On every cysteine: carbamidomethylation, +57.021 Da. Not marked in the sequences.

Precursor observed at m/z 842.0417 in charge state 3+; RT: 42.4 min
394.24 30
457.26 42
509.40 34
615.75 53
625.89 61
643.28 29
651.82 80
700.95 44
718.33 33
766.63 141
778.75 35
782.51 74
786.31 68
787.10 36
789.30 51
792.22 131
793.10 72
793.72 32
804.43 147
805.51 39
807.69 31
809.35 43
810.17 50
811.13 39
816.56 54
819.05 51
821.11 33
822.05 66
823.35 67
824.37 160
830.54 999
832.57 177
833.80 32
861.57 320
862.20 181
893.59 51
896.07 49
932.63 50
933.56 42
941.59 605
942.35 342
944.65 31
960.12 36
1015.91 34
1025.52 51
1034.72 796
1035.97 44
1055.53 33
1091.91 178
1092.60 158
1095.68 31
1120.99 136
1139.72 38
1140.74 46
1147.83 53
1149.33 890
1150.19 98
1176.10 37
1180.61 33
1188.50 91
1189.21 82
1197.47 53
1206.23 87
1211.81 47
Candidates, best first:
- LNGGDWCGTYVATIARNSGTGCGH: 90%
Precursor error: +0.5 ppm; Matched intensity: 47%; Cleavages seen: 10 of 23; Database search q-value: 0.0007; Protein: Uncharacterized protein (BN1708_006741, A0A0G4KN56); Position in protein: 163-186; Organism: Verticillium longisporum; Neutral mass: 2523.103 Da; Residues whose order the peaks leave open: G8-T9, V11-A12, T13-R16, N17-H24
Labelled peaks: 457.26 is b5, 615.75 is y12(2+), 643.28 is b6, 700.95 is y14(2+), 766.63 is y22(3+), 782.51 is y15(2+), 786.31 is b7-NH3, 789.30 is y8, 804.43 is y23(3+), 824.37 is y16-NH3(2+) or y16-H2O(2+), 861.57 is y17(2+), 941.59 is y18(2+), 1034.72 is y19(2+), 1091.91 is y20(2+), 1149.33 is y22(2+), 1206.23 is y23(2+)

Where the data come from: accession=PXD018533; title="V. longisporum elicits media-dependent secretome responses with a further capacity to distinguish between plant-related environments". The sample is from Verticillium longisporum. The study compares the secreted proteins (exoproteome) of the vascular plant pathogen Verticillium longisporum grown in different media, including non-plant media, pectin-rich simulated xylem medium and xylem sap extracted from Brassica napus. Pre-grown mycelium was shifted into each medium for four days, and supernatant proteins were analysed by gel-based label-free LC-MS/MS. Conditions of this sample: strain: Vl43; material: culture supernatant (exoproteome); medium: simulated xylem medium; time: 4 days in test medium after 4 days pre-culture. Enzymatic digestion was performed using trypsin. Recorded with CID fragmentation (instrument: LTQ Orbitrap Velos). The fragment scans are low resolution (about ±0.5 m/z).